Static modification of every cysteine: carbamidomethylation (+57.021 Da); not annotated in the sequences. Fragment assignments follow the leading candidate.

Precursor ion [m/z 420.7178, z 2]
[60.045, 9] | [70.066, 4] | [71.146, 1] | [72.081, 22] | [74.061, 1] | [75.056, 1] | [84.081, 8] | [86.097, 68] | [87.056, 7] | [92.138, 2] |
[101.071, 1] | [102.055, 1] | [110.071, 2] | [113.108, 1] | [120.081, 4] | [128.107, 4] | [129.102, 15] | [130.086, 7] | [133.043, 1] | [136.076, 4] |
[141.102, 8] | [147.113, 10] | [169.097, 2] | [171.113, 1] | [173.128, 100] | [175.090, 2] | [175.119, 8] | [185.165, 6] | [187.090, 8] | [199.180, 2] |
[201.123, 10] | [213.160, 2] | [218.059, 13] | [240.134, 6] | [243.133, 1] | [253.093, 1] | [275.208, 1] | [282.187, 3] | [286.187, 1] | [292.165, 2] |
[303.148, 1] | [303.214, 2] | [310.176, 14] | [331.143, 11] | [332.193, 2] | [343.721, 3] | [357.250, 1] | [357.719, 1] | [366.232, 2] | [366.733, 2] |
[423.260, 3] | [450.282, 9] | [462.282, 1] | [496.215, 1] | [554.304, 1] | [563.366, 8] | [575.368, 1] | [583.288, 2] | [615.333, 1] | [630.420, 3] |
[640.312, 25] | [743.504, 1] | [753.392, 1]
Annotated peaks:
m/z 147.113: y1
m/z 310.176: y2
m/z 423.260: y3
m/z 583.288: y4
m/z 640.312: y5
m/z 753.392: y6
m/z 201.123: b2
m/z 129.102: y1-H2O
m/z 130.086: y1-NH3
m/z 292.165: y2-H2O
m/z 240.134: b3-H2O
m/z 60.045: a1
m/z 173.128: a2
m/z 171.113: int. LG
m/z 218.059: int. GC
m/z 331.143: int. LGC
m/z 84.081: imm. K-NH3
m/z 86.097: imm. L/I
m/z 133.043: imm. C(cam)
m/z 136.076: imm. Y
Sequences that fit:
1. SLGCIYK - high, 99%
Elemental formula: C37H61N9O11S; Calculated monoisotopic mass: 839.4211 Da; Precursor mass error: -0.1 ppm; Share of listed intensity explained: 69%; Cleavages seen: 6 of 6; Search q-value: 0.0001; Observed mass: 839.421 Da; Residues whose order the peaks leave open: none

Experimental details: Conditions of this sample: organism: SEM1b microbial consortium (Ruminiclostridium thermocellum, Coprothermobacter proteolyticus, Methanothermobacter thermautotrophicus and others); material: cells from culture; medium: spruce cellulose medium; time: 23 h. The proteins were cleaved with trypsin. Recorded with HCD fragmentation (instrument: Q Exactive).